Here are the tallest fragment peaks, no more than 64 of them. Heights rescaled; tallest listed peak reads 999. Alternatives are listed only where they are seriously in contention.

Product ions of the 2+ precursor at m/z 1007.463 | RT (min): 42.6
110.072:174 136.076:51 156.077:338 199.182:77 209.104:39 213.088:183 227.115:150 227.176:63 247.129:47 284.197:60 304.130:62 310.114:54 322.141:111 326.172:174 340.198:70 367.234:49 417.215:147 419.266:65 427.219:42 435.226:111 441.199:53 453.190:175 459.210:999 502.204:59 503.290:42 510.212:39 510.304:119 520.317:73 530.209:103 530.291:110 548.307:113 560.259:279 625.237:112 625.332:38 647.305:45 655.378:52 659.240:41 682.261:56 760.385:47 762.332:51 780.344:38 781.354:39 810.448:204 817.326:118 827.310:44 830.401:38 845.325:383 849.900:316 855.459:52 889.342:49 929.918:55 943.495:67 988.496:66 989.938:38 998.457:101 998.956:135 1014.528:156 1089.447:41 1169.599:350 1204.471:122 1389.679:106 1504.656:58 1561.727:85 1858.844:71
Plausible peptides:
* WEHGDGYPFDGKDGLLAH 99%
Elemental formula: C92H124N24O28; Bonds covered: 13 of 17; Protein match: 72 kDa type IV collagenase (MMP2, P08253); Location: 176-193; Measured neutral mass: 2012.911 Da; Order taken from the database: W1-E2, P8-F9, G11-K12, G14-L15
Fragment annotation: b7 at 845.325, y11 at 1169.599, y1 at 156.077, y16^2 at 849.900, y8 at 810.448, b3 at 453.190, imm H at 110.072, y2 at 227.115, prec-17^2 at 998.956, b10 at 1204.471, y5 at 510.304, a7 at 817.326, b5 at 625.237, y13 at 1389.679, prec-18^2 at 998.457, y15 at 1561.727, internal LL-28 at 199.182, b17 at 1858.844, y3 at 340.198, internal LL at 227.176, internal GLL at 284.197, b6 at 682.261, b17^2 at 929.918, internal HGD at 310.114, imm Y at 136.076, b7-18 at 827.310, b9 at 1089.447, b4 at 510.212, y2-18 at 209.104, y6 at 625.332

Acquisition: Species: Homo sapiens. Fragment ions were generated by HCD.